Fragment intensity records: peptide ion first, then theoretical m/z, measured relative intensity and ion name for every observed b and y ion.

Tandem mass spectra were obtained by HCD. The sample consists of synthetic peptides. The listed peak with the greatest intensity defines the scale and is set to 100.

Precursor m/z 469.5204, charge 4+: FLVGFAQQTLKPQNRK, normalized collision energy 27
147.11	48	y1
261.16	93	b2
273.16	5	y4^2
321.69	6	y5^2
360.23	8	b3
385.74	13	y6^2
417.25	13	b4
417.26	13	y3
437.92	19	y11^3
442.28	31	y7^2
486.94	35	y12^3
492.80	100	y8^2
505.95	35	y13^3
538.97	78	y14^3
556.83	100	y9^2
564.32	27	b5
576.67	10	y15^3
620.86	45	y10^2
635.36	21	b6
642.37	46	y5
656.38	97	y11^2
729.91	14	b13^2
729.91	14	y12^2
758.42	96	y13^2

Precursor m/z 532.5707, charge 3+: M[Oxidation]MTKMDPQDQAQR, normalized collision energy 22
175.12	11	y1
279.08	14	b2
303.18	4	y2
309.15	3	y5^2
374.21	15	y3
377.65	11	b6^2
421.71	100	y7^2
426.18	2	b7^2
479.22	3	y8^2
490.21	37	b8^2
502.27	27	y4
547.72	21	b9^2
608.79	4	y10^2
611.75	4	b10^2
617.30	53	y5
639.27	2	b5
659.31	56	y11^2
724.83	8	y12^2
745.36	9	y6
754.29	51	b6
842.41	10	y7

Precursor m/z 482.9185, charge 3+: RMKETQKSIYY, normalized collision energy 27
182.08	72	y1
273.15	3	b4^2
288.15	2	b2
323.67	2	b5^2
345.14	22	y2
387.70	1	b6^2
401.21	1	y6^2
416.24	4	b3
451.75	12	b7^2
495.26	17	b8^2
516.26	1	y8^2
545.29	5	b4
551.81	50	b9^2
633.34	100	b10^2
646.33	2	b5
673.36	2	y5
774.39	5	b6
801.41	1	y6
902.49	4	b7
989.52	1	b8